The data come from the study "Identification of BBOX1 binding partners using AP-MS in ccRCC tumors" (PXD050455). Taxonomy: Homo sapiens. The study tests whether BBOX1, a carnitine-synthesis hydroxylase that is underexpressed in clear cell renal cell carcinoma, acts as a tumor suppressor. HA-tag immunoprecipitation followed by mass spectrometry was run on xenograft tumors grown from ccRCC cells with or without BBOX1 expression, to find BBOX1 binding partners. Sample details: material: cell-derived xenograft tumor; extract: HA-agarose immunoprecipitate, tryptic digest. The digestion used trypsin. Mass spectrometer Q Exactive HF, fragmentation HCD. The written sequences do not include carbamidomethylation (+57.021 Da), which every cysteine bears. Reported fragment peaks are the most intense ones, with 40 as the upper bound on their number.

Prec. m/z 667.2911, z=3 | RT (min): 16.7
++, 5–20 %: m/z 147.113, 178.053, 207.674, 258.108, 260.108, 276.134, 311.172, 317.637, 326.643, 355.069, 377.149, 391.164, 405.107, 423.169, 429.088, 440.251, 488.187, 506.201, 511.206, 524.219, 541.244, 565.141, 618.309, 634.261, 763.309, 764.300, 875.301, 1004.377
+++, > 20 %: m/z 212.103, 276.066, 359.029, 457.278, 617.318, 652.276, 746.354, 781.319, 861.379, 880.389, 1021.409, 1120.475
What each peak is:
y8	1021.409
y4	457.278
b6	781.319
y7	861.379
y9	1120.475
y6	746.354
b7	880.389
int PN	212.103
int CD	276.066
b5	652.276
y8²⁺	511.206
b3	423.169
b2	276.134
int PNV	311.172
int CDE	405.107
b6-H2O	763.309
y1	147.113
y4-NH3	440.251
b4	524.219
b5-H2O	634.261
y8-NH3	1004.377
int VC	260.108
int CDEC	565.141
b6-NH3	764.300
int QE	258.108
int QM(ox)T	377.149
First choice: FQM(ox)TQEVVCDECPNVK [0.99]
Mods: oxidation on M3
Formula: C82H130N22O30S3
Precursor error: +1.5 ppm
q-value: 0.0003
Protein: DnaJ homolog subfamily B member 11 (DNAJB11, Q9UBS4)
Organism: Homo sapiens
Neutral mass: 1998.851 Da
Order not fixed by the main ion series: F1-Q2, E11-C12, P13-V15